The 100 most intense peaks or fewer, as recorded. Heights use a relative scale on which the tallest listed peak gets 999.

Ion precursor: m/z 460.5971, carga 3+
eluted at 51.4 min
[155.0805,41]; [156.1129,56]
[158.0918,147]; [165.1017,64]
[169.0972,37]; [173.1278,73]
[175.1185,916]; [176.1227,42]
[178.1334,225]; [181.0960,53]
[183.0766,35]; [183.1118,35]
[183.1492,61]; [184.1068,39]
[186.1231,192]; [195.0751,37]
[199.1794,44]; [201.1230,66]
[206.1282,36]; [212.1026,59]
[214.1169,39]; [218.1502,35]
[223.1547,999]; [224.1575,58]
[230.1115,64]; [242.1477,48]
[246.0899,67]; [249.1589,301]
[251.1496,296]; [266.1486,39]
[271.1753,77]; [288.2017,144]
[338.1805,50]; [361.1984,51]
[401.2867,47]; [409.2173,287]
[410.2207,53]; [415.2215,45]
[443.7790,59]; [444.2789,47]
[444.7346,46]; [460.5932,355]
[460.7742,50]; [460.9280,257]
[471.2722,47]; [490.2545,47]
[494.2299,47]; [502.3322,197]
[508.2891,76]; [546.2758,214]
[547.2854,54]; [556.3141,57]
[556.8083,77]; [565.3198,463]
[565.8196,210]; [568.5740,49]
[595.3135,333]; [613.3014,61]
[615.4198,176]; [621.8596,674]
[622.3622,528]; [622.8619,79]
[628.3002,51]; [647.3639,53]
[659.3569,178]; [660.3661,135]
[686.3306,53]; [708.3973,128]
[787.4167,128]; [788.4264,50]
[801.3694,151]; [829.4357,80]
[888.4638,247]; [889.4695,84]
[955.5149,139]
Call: HIQDRDLTLLR
Confidence: 99%
Mods: none
Formula: C59H102N20O18
Error: +1.0 ppm
Matched intensity: 57%
Bonds covered: 8 of 10
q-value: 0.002
Neutral mass: 1378.769 Da
Peak identities: 175.1185 y1; 288.2017 y2; 401.2867 y3; 502.3322 y4; 615.4198 y5; 443.7790 y7^2+; 565.3198 y9^2+; 621.8596 y10^2+; 251.1496 b2; 494.2299 b4; 490.2545 b8^2+; 158.0918 y1-NH3; 271.1753 y2-NH3; 556.3141 y9-H2O^2+; 556.8083 y9-NH3^2+; 361.1984 b3-H2O; 223.1547 a2; 460.5932 precursor^3+; 242.1477 IQ internal; 176.1227 y1 13C; 224.1575 a2 13C; 444.2789 y7^2+ 13C; 460.9280 precursor^3+ 13C; 565.8196 y9^2+ 13C; 622.3622 y10^2+ 13C; 622.8619 y10^2+ 13C2

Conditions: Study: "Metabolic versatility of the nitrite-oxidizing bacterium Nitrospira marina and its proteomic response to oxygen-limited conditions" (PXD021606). The biological material was derived from Nitrospira marina Nb-295. Sample conditions: strain: Nb-295; material: cells. Cleaved with trypsin. Run on Q Exactive.